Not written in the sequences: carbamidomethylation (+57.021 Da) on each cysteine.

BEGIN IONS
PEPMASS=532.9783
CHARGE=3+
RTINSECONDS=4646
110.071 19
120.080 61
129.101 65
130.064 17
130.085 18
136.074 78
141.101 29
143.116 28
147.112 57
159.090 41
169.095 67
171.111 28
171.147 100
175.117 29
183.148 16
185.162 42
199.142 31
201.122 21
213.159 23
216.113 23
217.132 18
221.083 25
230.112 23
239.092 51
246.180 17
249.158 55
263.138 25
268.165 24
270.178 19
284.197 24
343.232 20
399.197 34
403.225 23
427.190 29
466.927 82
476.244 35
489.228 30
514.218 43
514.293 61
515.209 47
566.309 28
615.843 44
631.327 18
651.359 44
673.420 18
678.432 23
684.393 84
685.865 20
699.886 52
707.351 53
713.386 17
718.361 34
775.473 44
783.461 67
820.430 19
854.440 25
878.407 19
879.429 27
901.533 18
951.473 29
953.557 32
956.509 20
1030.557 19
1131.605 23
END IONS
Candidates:
1. VVPAVTEEVKDALVK 0.99
Mods: none
Monoisotopic mass: 1595.9134 Da
Precursor mass error: -0.2 ppm
Matched intensity: 28%
Bond coverage: 9 of 14
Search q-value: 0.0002
Observed mass: 1595.913 Da
Order not shown by the fragments: E8-V9, K10-L13
Fragment annotation: y1 at 147.112 | y2 at 246.180 | y6 at 673.420 | y8 at 901.533 | y9 at 1030.557 | y10 at 1131.605 | y10^2 at 566.309 | y11^2 at 615.843 | y12^2 at 651.359 | y13^2 at 699.886 | y13^3 at 466.927 | b2 at 199.142 | y1-H2O at 129.101 | y1-NH3 at 130.085 | a2 at 171.147 | internal VPA at 268.165

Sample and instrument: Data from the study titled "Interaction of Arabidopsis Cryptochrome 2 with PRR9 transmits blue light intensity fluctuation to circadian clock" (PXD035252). Sample species: Arabidopsis thaliana. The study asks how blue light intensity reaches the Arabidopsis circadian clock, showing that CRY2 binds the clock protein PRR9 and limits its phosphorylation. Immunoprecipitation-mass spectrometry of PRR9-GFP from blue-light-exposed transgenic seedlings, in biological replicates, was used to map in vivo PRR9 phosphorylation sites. Recorded for this sample: genotype: PRR9:PRR9-GFP transgenic; material: seedlings; treatment: blue light 40 µmol m-2 s-1; time: 5 h blue light from ZT0 (ZT5); medium: MS medium with 3% sucrose; extract: GFP-Trap immunoprecipitation of PRR9-GFP, on-bead trypsin digest. Digestion enzyme: trypsin. Mass spectrometer Orbitrap Fusion Lumos, fragmentation HCD.